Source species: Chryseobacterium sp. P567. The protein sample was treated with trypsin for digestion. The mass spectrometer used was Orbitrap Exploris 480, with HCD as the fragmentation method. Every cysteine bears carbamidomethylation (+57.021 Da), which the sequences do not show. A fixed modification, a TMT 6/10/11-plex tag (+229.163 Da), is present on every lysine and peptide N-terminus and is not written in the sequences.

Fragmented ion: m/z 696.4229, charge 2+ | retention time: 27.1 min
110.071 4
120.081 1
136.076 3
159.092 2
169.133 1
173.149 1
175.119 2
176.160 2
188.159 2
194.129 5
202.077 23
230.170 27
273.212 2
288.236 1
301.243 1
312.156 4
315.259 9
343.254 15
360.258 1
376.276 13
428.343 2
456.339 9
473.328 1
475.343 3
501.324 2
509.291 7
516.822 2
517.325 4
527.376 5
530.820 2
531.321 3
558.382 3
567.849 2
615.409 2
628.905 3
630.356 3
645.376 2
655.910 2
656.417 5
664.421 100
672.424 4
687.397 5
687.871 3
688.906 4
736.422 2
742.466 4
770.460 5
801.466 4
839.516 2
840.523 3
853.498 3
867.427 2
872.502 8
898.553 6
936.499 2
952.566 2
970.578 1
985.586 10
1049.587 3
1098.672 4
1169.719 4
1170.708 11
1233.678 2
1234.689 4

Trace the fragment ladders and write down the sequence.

The neutral mass of the precursor (m/z 696.4229, 2+) is 1390.831 Da.

Reading the y ions from the C-terminus, with water plus a proton (19.018) as the start:
y1 376.276: +357.258 = K(+229.16)
y2 475.343: +99.067 = V
y4 736.422: +261.079 = a gap that fits C(+57.02) + T, or M(+15.99) + N (order open)
y6 936.499: +200.077 = a gap that fits A + E (order open)
y7 1049.587: +113.088 = L/I
MH+ exceeds the last y ion by 342.25, corresponding to L/I with the terminal +229.16

b fragments, read from the N-terminus, starting with one proton (1.007):
b1 343.254: +342.247 = L/I with the terminal +229.16
b2 456.339: +113.085 = L/I
b3 527.376: +71.037 = A
b4 656.417: +129.041 = E
b5 770.460: +114.043 = N
From the last b ion up to MH+ less water: 603.37 = a stretch that the mass alone does not identify

Across the two ladders, b 770.460 to the complement of y 475.343: 147.04 = M(+15.99)

So the match is IIAENM[Oxidation]VK, and its mass works out to 1390.826 Da. The mass differences alone cannot distinguish L from I.

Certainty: firm
Interpreted peaks:
- cleaved tag, 230.170
- a1, 315.259
- b1, 343.254
- y1, 376.276
- a2, 428.343
- b2, 456.339
- y2, 475.343
- b3, 527.376
- y3-CH4SO, 558.382
- b4, 656.417
- precursor-CH4SO^2, 664.421
- y4-CH4SO, 672.424
- y4, 736.422
- a5, 742.466
- b5, 770.460
- y5-CH4SO, 801.466
- b6-CH4SO, 853.498
- y6-CH4SO, 872.502
- y6, 936.499
- b7-CH4SO, 952.566
- y7-CH4SO, 985.586
- y7, 1049.587